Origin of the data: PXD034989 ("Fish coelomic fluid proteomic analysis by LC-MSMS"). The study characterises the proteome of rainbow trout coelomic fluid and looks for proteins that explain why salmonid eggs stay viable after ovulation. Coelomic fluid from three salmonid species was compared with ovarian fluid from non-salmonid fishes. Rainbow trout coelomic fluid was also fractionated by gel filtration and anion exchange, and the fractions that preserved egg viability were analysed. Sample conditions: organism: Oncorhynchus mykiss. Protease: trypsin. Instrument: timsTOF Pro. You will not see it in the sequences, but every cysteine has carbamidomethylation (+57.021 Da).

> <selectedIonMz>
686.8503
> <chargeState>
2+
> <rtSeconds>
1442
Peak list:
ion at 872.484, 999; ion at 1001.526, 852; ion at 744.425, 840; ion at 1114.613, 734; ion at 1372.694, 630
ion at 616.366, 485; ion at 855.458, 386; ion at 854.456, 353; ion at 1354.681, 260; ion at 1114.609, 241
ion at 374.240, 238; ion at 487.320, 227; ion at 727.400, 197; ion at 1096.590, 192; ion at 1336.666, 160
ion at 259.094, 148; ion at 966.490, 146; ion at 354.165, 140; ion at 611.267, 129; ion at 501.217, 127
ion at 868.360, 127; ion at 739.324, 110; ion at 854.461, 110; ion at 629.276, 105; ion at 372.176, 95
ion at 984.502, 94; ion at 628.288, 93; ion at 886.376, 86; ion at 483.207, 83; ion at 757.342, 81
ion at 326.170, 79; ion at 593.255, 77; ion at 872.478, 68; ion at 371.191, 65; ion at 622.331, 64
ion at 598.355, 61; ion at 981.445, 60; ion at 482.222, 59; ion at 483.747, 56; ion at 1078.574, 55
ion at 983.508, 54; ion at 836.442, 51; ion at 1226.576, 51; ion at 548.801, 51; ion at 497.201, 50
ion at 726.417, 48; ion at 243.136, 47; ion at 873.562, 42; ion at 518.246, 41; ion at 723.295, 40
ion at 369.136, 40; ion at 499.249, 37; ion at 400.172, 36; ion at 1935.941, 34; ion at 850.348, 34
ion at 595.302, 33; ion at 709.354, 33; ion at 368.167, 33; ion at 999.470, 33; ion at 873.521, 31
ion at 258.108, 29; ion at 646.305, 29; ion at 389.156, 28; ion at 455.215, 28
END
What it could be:
  EELEQQEINLK (0.99)
Formula: C58H97N15O23
Monoisotopic mass: 1371.6882 Da
Precursor mass error: -1.5 ppm
Share of listed intensity explained: 73%
Bonds covered: 9 of 10
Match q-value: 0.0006
Protein: Otolith matrix protein OMM-64 (GSONMT00017137001, A0A060XQP6)
Location: 359-369
Order not shown by the fragments: N9-L10
Explained peaks: 872.48 = y7; 1001.53 = y8; 744.43 = y6; 1372.69 = parent; 616.37 = y5; 855.46 = y7-17; 1114.61 = y9; 374.24 = y3; 487.32 = y4; 727.40 = y6-17; 1096.59 = y9-18; 259.09 = b2; 354.17 = b3-18; 611.27 = b5-18; 501.22 = b4; 868.36 = b7-18; 739.32 = b6-18; 854.46 = y7-18; 629.28 = b5; 372.18 = b3; 984.50 = y8-17; 886.38 = b7; 483.21 = b4-18; 757.34 = b6; 371.19 = internal LEQ; 622.33 = y10^2; 598.36 = y5-18; 981.45 = b8-18; 983.51 = y8-18; 1226.58 = b10; 548.80 = y9-18^2; 726.42 = y6-18; 243.14 = internal EL; 499.25 = internal LEQQ; 999.47 = b8; 258.11 = internal EQ